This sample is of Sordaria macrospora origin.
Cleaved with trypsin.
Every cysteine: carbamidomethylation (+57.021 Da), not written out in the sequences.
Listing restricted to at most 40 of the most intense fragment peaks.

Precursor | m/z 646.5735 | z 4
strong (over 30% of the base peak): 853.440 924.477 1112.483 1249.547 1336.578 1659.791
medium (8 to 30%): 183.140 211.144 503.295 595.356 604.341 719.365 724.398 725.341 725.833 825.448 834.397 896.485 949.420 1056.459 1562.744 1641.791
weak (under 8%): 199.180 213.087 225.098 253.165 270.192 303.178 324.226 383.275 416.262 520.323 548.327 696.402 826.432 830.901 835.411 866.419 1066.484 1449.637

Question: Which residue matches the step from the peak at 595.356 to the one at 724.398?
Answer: A residue mass of 129.043, that of glutamate (E), matches the observed gap of 129.042.

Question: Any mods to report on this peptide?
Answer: No, nothing to report.

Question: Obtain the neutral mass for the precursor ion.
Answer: Using (m/z − 1.00728) × 4, the mass is 2582.265 Da.

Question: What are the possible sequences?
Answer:
1. IRLPDEEAPLLSHYDDDTSLQR: 99%

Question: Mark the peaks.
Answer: y2 303.178 | y3 416.262 | y4 503.295 | y5 604.341 | y6 719.365 | y7 834.397 | y8 949.420 | y9 1112.483 | y10 1249.547 | y11 1336.578 | y12²⁺ 725.341 | y13 1562.744 | y14 1659.791 | b2 270.192 | b3 383.275 | b5 595.356 | b6 724.398 | b7 853.440 | b8 924.477 | y14-H2O 1641.791 | b2-NH3 253.165 | a6 696.402 | a7 825.448 | a8 896.485 | int(LP) 211.144 | int(PD) 213.087 | int(SH) 225.098 | int(PLL) 324.226

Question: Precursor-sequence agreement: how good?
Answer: Taking 646.5726 as the calculated m/z, the error equals +1.4 ppm.